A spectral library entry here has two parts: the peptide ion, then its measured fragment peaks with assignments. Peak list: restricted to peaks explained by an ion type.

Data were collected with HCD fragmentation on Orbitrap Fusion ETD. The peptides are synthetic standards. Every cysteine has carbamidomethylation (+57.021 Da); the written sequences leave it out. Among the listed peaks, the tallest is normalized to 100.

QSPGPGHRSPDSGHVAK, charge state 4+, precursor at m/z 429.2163
101.071	6	a1
110.072	75	imm H
127.086	17	PG-28 internal
129.102	56	y1-18
130.087	17	y1-17
147.113	40	y1
155.081	16	PG internal
188.103	34	a2
198.087	33	b2-18
199.071	16	b2-17
216.098	15	b2
218.150	54	y2
227.642	14	y4^2
299.668	67	y6^2
317.216	32	y3
352.160	15	b4-18
375.444	100	y15^4
375.694	61	y15^4 iso1
424.716	54	prec-18^4
424.960	65	prec-17^4
425.211	13	prec-17^4 iso1
448.896	89	y13^3
467.905	65	y14^3
468.239	88	y14^3 iso1
500.257	64	y15^3
500.594	67	y15^3 iso1
549.759	13	b11-18^2
595.805	11	y11^2
598.332	30	y6
621.785	29	b13-18^2
624.315	62	y12^2
672.839	39	y13^2
690.804	12	b14-17^2
701.353	90	y14^2
Est. probability: 99%

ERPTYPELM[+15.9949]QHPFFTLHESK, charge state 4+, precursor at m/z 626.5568
110.071	13	imm H
120.081	8	imm F
129.102	6	y1-18
136.076	64	imm Y
199.108	8	PT internal
227.103	15	PE internal
234.145	11	y2
269.124	6	b2-17
286.150	8	b2
345.177	6	y3-18
363.183	7	y3
372.688	6	b6^2
466.241	21	b4-18
484.252	55	b4
500.247	13	y4
544.276	5	y13^3
553.287	18	y9^2
613.328	7	y5
619.322	31	a5
619.638	50	y15^3
621.818	6	y10^2
622.311	5	y10^2 iso1
622.808	5	y10^2 iso2
629.304	9	b5-18
647.314	100	b5
677.332	5	y11-17^2
714.373	8	y6
752.341	13	PELM[+15.9949]QH internal
753.357	8	PELM[+15.9949]QH internal iso1
759.363	21	y12^2
783.904	11	y13-64^2
807.397	5	y13-17^2
815.908	33	y13^2
848.433	8	y14-64^2
861.452	8	y7
871.424	5	y14-18^2
871.913	9	y14-17^2
872.426	10	y14-17^2 iso1
873.410	20	b7
880.431	19	y14^2
896.954	12	y15-64^2
919.946	5	y15-18^2
920.442	7	y15-17^2
928.956	43	y15^2
1105.568	22	y9
1242.626	5	y10
Est. probability: 99%

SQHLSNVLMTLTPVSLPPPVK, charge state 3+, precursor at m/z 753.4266
104.053	8	imm M
110.071	4	imm H
129.101	5	y1-18
147.112	5	y1
169.134	13	PV-28 internal
187.143	4	TL-28 internal
197.129	10	PV internal
201.123	4	LS internal
215.139	9	TL internal
266.148	5	PVS-18 internal
284.160	5	PVS internal
298.175	5	TPV internal
316.187	5	TLT internal
343.233	7	y3
353.156	8	b3
383.697	4	b7^2
391.235	4	PPPV internal
466.242	9	b4
467.294	24	y9^2
505.758	5	b9^2
517.814	6	y10^2
537.340	90	y5
547.277	21	b10-18^2
556.283	15	b10^2
603.820	6	b11-18^2
612.820	4	b11^2
650.424	7	y6
663.345	9	b12^2
667.319	5	b6
737.456	21	y7
747.421	8	prec-18^3
766.385	36	b7
836.534	8	y8
879.469	33	b8
933.578	100	y9
1010.512	15	b9
1034.627	32	y10
1093.548	24	b10-18
1111.558	10	b10
1147.718	6	y11
1206.621	6	b11-18
1207.641	4	b11-18 iso1
1224.637	4	b11
1248.765	4	y12
1325.692	6	b12
Est. probability: 99%